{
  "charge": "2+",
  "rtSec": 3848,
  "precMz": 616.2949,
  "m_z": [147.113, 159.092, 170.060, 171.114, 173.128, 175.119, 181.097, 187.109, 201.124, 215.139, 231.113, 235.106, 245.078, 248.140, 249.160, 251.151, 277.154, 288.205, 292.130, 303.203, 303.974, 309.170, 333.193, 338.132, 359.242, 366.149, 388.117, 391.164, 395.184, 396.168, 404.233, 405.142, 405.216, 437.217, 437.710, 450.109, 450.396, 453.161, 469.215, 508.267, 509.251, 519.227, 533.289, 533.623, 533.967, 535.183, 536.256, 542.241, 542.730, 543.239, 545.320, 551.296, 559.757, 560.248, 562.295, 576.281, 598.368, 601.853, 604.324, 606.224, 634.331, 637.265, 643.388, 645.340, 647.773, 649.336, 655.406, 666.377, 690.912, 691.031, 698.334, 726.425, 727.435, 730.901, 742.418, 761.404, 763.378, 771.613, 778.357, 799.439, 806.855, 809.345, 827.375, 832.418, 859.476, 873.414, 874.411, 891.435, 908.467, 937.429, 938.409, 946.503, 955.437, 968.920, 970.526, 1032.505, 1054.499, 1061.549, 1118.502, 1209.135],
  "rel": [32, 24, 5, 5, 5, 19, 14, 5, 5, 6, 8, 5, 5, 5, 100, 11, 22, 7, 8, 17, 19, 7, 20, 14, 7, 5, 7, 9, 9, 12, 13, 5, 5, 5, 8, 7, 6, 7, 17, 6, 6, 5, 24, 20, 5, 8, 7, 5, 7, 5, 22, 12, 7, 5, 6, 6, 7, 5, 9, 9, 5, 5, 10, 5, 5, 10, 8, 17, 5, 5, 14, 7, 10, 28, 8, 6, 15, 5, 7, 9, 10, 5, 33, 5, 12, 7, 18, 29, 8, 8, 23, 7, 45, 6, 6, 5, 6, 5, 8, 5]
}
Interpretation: LYQEM(ox)FAWK
Chance of being right: 99%
Peak assignments: 147.113 y1, 159.092 immonium W, 249.160 a2, 277.154 b2, 333.193 y2, 366.149 internal M(ox)FA, 404.233 y3, 405.142 internal QEM(ox), 405.216 b3, 469.215 y7-H2O++, 533.289 y4-H2O, 551.296 y4, 559.757 y8++, 698.334 y5, 763.378 y6-CH4SO, 827.375 y6, 891.435 y7-CH4SO, 937.429 y7-H2O, 938.409 y7-NH3, 955.437 y7, 1054.499 y8-CH4SO, 1118.502 y8

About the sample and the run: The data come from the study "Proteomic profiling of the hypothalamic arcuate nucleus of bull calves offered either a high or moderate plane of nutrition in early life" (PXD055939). The sample derives from Bos taurus. The study asks how a high versus moderate plane of nutrition from 2 to 12 weeks of age affects the proteome of the hypothalamic arcuate nucleus in dairy bull calves, in the context of earlier reproductive development. Arcuate nucleus tissue was collected at 12 weeks of age from calves in both diet groups and analysed by label-free proteomics, alongside miRNA and mRNA sequencing. Protease for the digest: trypsin. Fragmentation: HCD; instrument: Q Exactive HF.